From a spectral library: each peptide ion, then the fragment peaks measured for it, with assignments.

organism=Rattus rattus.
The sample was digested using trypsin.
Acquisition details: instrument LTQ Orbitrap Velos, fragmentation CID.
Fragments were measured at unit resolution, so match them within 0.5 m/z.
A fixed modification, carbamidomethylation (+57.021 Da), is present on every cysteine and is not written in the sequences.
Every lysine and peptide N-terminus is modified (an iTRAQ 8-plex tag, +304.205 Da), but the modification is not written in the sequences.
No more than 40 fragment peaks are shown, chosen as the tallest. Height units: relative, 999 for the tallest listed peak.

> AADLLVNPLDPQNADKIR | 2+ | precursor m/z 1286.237
376.32; 29 <b_1>
562.32; 178 <b_3>
563.36; 27 <b_3 M+1>
675.45; 128 <b_4>
676.46; 26 <b_4 M+1>
720.58; 94 <y_3>
721.59; 30 <y_3 M+1>
788.57; 168 <b_5>
789.57; 43 <b_5 M+1>
887.63; 172 <b_6>
888.72; 54 <b_6 M+1>
1001.65; 172 <b_7>
1002.68; 90
1020.59; 21 <y_6>
1211.72; 27 <b_9>
1227.74; 25 <y_8-H2O>
1228.72; 61 <y_8-NH3>
1229.72; 21 <y_8-NH3 M+1>
1245.01; 57
1245.72; 999 <y_8>
1246.70; 504 <y_8 M+1>
1247.73; 110
1309.71; 25 <b_10-NH3>
1310.76; 22 <b_10-NH3 M+1>
1326.75; 325 <b_10>
1327.74; 217 <b_10 M+1>
1328.73; 68
1360.79; 40 <y_9>
1361.73; 21 <y_9 M+1>
1570.85; 135 <y_11>
1571.85; 105 <y_11 M+1>
1572.83; 24
1684.83; 100 <y_12>
1685.86; 95 <y_12 M+1>
1686.92; 25
1783.93; 32 <y_13>
1784.98; 40 <y_13 M+1>
1852.06; 38 <b_15>
1853.09; 30 <b_15 M+1>
1898.26; 25
Assignment confidence: 0.99